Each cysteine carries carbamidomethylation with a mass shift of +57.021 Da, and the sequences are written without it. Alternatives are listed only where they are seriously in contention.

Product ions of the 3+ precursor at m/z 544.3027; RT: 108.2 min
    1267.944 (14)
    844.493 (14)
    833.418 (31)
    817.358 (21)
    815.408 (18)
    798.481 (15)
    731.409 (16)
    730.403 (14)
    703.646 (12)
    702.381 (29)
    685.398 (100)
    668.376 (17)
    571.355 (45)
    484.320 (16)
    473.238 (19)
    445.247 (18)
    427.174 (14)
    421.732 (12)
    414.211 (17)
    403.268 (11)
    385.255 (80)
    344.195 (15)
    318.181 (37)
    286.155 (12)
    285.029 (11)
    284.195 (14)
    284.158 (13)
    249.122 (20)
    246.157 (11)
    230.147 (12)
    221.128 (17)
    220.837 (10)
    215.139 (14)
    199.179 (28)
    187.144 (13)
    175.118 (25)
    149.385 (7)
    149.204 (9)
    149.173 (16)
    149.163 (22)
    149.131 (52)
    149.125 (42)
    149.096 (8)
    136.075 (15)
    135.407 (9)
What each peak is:
  175.12 y1
  385.26 y3
  484.32 y4
  571.36 y5
  685.40 y6
  798.48 y7
  230.15 b2
  702.38 b6
  833.42 b7
  668.38 y6-NH3
  815.41 b7-H2O
  284.16 int(SVP)
  473.24 int(PFID)
Best hit: KTPFIDMINSVPLR 99%
Error: -3.0 ppm; Intensity explained: 43%; From protein: Non-lysosomal glucosylceramidase (GBA2, Q9HCG7); Position in protein: 134-147; Organism: Homo sapiens; Precursor neutral mass: 1629.886 Da; Order not fixed by the main ion series: K1-T2, P3-D6, P12-L13

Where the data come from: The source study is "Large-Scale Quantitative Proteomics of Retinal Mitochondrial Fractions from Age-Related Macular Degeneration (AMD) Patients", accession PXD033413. Sample species: Homo sapiens. The protease here was trypsin. Spectra were acquired on Orbitrap Fusion Lumos.